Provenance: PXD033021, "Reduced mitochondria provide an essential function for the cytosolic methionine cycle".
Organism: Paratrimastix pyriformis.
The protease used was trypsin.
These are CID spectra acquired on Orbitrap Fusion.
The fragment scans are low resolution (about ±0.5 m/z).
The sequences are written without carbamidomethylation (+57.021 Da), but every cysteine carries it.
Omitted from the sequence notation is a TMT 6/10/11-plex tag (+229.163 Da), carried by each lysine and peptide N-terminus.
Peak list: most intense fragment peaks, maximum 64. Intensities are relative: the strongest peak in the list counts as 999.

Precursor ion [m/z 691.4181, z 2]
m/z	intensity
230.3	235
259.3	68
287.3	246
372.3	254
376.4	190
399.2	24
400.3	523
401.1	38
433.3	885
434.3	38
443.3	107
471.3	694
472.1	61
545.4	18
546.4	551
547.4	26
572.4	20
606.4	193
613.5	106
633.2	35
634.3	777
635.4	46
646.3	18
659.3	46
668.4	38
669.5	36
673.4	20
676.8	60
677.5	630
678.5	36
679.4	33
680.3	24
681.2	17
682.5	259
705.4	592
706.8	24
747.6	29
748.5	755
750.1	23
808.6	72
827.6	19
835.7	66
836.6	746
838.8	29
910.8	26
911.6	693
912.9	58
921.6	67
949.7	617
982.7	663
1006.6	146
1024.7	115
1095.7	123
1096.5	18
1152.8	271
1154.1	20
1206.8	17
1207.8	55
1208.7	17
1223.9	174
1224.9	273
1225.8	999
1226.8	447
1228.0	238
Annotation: y1 +K = 376.4, y2 +G = 433.3, y3 +I = 546.4, y4 +M = 677.5, y5 +A = 748.5, y6 +Y = 911.6, y7 +A = 982.7, y8 +L = 1095.7, b1 +G = 287.3, b2 +L = 400.3, b3 +A = 471.3, b4 +Y = 634.3, b5 +A = 705.4, b6 +M = 836.6, b7 +I = 949.7, b8 +G = 1006.6, a1 = 259.3, a2 = 372.3, a3 = 443.3, a4 = 606.4, a6 = 808.6, a7 = 921.6, precursor-H2O 2+ = 682.5, b2 M+1 = 401.1, y2 M+1 = 434.3, b3 M+1 = 472.1, y3 M+1 = 547.4, b4 M+1 = 635.4, y4 M+1 = 678.5, y8 M+1 = 1096.5
Assignment: GLAYAMIGK
Posterior probability: 0.99
Close rivals: nothing close
Elemental formula: C58[13C]8H110N12[15N]2O15S
Monoisotopic mass: 1380.8205 Da
Precursor error: +0.8 ppm
Matched intensity: 74%
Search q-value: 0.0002
Neutral mass: 1380.822 Da
Order taken from the database: none